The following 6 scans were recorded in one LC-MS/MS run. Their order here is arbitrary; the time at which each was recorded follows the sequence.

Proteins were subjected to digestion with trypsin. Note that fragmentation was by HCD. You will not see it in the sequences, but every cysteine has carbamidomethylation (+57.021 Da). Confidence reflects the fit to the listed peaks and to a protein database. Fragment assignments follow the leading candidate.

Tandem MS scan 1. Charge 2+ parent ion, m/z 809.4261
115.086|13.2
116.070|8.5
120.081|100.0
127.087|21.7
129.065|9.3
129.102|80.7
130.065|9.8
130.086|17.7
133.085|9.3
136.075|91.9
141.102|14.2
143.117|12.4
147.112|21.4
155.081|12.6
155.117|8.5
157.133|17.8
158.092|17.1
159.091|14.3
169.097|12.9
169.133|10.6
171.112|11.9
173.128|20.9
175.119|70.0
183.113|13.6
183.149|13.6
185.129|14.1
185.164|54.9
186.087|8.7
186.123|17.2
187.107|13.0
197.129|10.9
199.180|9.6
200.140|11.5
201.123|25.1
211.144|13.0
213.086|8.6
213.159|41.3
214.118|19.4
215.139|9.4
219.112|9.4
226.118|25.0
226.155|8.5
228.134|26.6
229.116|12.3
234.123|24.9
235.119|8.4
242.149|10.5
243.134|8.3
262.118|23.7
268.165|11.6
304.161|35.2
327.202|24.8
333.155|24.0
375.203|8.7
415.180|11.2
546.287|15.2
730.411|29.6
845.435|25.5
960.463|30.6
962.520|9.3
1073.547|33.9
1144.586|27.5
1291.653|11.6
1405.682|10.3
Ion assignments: 175.119 = y_1, 304.161 = y_2, 546.287 = y_4, 730.411 = y_6, 845.435 = y_7, 960.463 = y_8, 1073.547 = y_9, 1144.586 = y_10, 1291.653 = y_11, 1405.682 = y_12, 213.159 = b_2, 327.202 = b_3, 158.092 = y_1-NH3, 185.164 = a_2, 333.155 = int NFA, 375.203 = int LNF, 415.180 = int AIDD, 120.081 = imm. F
Possible peptides:
- VLNFAIDDAILEER (almost certain, 99%)
Elution time: 64.1 minutes

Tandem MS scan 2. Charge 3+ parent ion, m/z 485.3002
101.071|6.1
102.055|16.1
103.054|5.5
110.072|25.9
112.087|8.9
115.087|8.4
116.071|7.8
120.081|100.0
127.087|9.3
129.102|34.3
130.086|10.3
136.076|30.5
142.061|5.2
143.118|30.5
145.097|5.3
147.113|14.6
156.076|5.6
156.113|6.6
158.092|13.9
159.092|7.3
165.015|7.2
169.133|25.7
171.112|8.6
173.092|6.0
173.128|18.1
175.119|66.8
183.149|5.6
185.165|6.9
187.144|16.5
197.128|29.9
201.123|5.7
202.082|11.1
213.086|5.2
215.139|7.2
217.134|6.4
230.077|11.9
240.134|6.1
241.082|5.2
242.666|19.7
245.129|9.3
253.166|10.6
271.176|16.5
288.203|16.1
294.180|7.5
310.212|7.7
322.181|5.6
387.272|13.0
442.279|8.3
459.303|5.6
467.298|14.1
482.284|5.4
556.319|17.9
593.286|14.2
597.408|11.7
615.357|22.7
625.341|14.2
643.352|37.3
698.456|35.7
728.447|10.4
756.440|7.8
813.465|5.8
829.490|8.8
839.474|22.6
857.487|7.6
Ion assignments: 175.119 = y_1, 288.203 = y_2, 387.272 = y_3, 242.666 = y_4 2+, 597.408 = y_5, 698.456 = y_6, 442.279 = b_4, 556.319 = b_5, 643.352 = b_6, 322.181 = b_6 2+, 756.440 = b_7, 857.487 = b_8, 158.092 = y_1-NH3, 271.176 = y_2-NH3, 467.298 = y_4-NH3, 253.166 = b_2-NH3, 127.087 = b_2-NH3 2+, 625.341 = b_6-H2O, 839.474 = b_8-H2O, 615.357 = a_6, 728.447 = a_7, 829.490 = a_8, 310.212 = int LPV, 112.087 = imm. R-NH3
Possible peptides:
- IRTANSLTLPVLR (almost certain, 99%)
Elution time: 39.3 minutes

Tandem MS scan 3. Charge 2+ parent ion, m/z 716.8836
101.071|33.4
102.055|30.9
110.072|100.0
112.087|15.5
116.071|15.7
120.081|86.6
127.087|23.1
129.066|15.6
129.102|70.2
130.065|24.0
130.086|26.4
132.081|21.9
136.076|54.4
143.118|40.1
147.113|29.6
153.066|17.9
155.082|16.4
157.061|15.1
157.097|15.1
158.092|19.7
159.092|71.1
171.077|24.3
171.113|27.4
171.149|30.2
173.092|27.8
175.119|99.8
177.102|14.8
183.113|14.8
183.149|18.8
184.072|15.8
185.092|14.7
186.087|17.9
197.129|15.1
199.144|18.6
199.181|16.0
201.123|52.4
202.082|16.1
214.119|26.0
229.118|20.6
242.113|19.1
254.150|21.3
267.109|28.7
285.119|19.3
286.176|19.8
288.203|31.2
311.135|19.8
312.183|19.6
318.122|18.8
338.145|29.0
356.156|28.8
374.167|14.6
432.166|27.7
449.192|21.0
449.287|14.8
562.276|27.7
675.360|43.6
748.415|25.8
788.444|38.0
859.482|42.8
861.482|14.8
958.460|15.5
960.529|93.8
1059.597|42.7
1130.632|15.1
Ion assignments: 175.119 = y_1, 449.192 = y_3, 562.276 = y_4, 675.360 = y_5, 788.444 = y_6, 859.482 = y_7, 960.529 = y_8, 1059.597 = y_9, 1130.632 = y_10, 202.082 = b_3, 374.167 = b_5, 158.092 = y_1-NH3, 318.122 = y_2-NH3, 432.166 = y_3-NH3, 184.072 = b_3-H2O, 285.119 = b_4-H2O, 356.156 = b_5-H2O, 286.176 = int TAI, 112.087 = imm. R-NH3
Possible peptides:
- GGSTAVTAILINCR (almost certain, 99%)
Elution time: 43.2 minutes

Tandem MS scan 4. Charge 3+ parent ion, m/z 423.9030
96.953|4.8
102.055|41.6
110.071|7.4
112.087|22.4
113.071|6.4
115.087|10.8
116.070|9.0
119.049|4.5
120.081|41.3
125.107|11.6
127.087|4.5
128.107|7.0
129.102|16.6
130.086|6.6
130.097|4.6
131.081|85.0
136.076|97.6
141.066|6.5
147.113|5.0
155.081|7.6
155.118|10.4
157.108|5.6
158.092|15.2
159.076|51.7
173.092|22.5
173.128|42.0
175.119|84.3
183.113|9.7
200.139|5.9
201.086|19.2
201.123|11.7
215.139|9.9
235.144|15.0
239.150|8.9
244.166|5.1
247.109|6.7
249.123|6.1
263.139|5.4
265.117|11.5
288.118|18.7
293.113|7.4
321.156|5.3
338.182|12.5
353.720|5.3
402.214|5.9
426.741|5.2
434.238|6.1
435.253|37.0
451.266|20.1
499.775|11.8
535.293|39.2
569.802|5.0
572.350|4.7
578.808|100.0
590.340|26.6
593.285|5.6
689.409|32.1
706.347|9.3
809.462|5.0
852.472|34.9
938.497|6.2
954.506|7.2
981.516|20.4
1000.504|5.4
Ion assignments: 175.119 = y_1, 338.182 = y_2, 451.266 = y_3, 353.720 = y_5 2+, 435.253 = y_6 2+, 499.775 = y_7 2+, 535.293 = y_8 2+, 578.808 = y_9 2+, 201.123 = b_2, 157.108 = y_1-H2O, 158.092 = y_1-NH3, 321.156 = y_2-NH3, 434.238 = y_3-NH3, 590.340 = y_4-NH3, 689.409 = y_5-NH3, 852.472 = y_6-NH3, 426.741 = y_6-NH3 2+, 981.516 = y_7-NH3, 569.802 = y_9-H2O 2+, 183.113 = b_2-H2O, 173.128 = a_2, 244.166 = a_3, 131.081 = int SA-CO, 141.066 = int SA-H2O, 159.076 = int SA, 173.092 = int AE-CO, 201.086 = int AE, 235.144 = int YV-CO, 263.139 = int YV, 265.117 = int EY-CO, 288.118 = int SAE, 293.113 = int EY, 102.055 = imm. E, 112.087 = imm. R-NH3, 136.076 = imm. Y
Possible peptides:
- LSAEYVRLYR (almost certain, 99%)
Elution time: 30.6 minutes

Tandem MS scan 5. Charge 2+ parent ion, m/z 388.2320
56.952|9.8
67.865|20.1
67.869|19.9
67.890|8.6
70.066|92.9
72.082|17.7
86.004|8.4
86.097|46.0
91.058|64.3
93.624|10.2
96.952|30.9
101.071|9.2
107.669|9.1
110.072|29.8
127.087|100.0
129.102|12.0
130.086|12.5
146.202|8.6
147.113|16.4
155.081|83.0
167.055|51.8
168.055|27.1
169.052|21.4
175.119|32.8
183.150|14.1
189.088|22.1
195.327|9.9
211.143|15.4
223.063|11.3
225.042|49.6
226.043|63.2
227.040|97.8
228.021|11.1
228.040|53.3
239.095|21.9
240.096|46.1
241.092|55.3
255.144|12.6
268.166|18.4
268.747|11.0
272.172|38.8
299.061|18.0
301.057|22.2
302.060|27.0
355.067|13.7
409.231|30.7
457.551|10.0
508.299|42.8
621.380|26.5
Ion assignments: 175.119 = y_1, 272.172 = y_2, 409.231 = y_3, 508.299 = y_4, 621.380 = y_5, 155.081 = b_2, 268.166 = b_3, 255.144 = y_2-NH3, 127.087 = a_2, 70.066 = imm. P, 72.082 = imm. V, 86.097 = imm. L/I, 110.072 = imm. H
Possible peptides:
- GPLVHPR (almost certain, 99%)
Elution time: 11.2 minutes

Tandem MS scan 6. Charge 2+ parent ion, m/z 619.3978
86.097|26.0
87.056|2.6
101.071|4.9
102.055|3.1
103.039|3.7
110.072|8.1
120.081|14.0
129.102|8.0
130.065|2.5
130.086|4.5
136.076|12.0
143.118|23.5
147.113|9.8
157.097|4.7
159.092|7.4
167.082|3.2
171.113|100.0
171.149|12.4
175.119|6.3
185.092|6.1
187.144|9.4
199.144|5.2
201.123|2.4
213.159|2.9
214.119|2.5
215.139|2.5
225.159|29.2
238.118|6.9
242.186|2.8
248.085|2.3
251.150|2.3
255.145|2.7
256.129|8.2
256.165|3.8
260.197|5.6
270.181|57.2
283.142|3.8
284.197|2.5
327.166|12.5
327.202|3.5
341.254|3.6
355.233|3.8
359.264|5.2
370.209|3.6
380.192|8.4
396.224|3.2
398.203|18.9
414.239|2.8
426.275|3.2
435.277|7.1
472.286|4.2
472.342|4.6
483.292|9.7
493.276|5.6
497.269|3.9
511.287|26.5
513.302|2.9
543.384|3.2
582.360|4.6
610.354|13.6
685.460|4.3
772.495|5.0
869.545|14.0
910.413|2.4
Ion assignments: 147.113 = y_1, 260.197 = y_2, 359.264 = y_3, 543.384 = y_5, 685.460 = y_7, 772.495 = y_8, 869.545 = y_9, 435.277 = y_9 2+, 171.113 = b_2, 270.181 = b_3, 129.102 = y_1-H2O, 130.086 = y_1-NH3, 341.254 = y_3-H2O, 426.275 = y_9-H2O 2+, 143.118 = a_2, 242.186 = a_3, 157.097 = int PS-CO, 167.082 = int PS-H2O, 171.149 = int VV-CO, 185.092 = int PS, 199.144 = int VV, 213.159 = int LV, 214.119 = int AAA, 238.118 = int PSA-H2O, 256.129 = int PSA, 256.165 = int AAL, 284.197 = int ALV, 327.166 = int PSAA, 327.202 = int AAAL, 355.233 = int AALV, 398.203 = int PSAAA, 511.287 = int PSAAAL, 86.097 = imm. L/I
Possible peptides:
- VAVVPSAAALVIK (almost certain, 99%)
Elution time: 47.9 minutes